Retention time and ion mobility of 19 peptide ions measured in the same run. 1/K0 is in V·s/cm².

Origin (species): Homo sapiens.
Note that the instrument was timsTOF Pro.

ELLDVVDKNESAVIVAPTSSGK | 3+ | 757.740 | 67.3 min | 0.930
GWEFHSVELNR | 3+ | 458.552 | 51.0 min | 0.771
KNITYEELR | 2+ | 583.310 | 28.3 min | 0.919
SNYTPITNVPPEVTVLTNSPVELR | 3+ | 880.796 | 89.0 min | 1.003
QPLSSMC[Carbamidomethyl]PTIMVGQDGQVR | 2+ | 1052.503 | 64.4 min | 1.193
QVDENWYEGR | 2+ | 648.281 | 40.3 min | 0.945
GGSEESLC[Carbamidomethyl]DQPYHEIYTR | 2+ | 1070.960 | 45.3 min | 1.212
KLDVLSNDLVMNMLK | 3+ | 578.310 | 84.5 min | 0.847
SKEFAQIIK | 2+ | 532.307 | 33.0 min | 0.880
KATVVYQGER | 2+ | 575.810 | 15.5 min | 0.893
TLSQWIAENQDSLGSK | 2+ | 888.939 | 62.4 min | 1.102
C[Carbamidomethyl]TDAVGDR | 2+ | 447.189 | 2.7 min | 0.774
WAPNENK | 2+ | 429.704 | 16.5 min | 0.778
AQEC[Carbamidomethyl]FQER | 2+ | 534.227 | 18.1 min | 0.848
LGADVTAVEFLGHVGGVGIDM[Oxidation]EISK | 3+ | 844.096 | 86.2 min | 0.957
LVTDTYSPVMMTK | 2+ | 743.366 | 56.3 min | 1.015
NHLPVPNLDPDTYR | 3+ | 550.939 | 55.9 min | 0.819
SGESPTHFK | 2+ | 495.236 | 9.0 min | 0.817
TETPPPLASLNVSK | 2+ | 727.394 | 55.6 min | 1.007